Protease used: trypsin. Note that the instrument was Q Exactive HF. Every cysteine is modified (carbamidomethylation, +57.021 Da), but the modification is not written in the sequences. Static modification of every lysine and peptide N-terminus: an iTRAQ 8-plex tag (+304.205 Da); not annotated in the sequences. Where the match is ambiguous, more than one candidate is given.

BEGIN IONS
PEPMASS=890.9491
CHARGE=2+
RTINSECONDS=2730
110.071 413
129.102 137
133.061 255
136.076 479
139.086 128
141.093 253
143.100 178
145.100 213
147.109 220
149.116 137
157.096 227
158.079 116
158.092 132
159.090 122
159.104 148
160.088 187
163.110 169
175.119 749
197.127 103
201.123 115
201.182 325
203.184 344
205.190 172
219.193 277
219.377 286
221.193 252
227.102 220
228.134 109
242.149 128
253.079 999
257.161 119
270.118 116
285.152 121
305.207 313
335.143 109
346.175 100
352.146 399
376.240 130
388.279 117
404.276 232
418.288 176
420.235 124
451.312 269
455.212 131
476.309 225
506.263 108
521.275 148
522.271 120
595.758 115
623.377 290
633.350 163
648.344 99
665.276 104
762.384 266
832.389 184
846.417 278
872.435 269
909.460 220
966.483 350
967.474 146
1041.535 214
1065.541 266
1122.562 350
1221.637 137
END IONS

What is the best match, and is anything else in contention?
VNDEFGVGVQIEGN
Posterior probability: 0.99
Lower-ranked matches: nothing close

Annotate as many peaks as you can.
ion	m/z
y1+	133.061
y9+	872.435
b1+	404.276
b3+	633.350
b4+	762.384
b5+	909.460
b6+	966.483
b7+	1065.541
b8+	1122.562
b9+	1221.637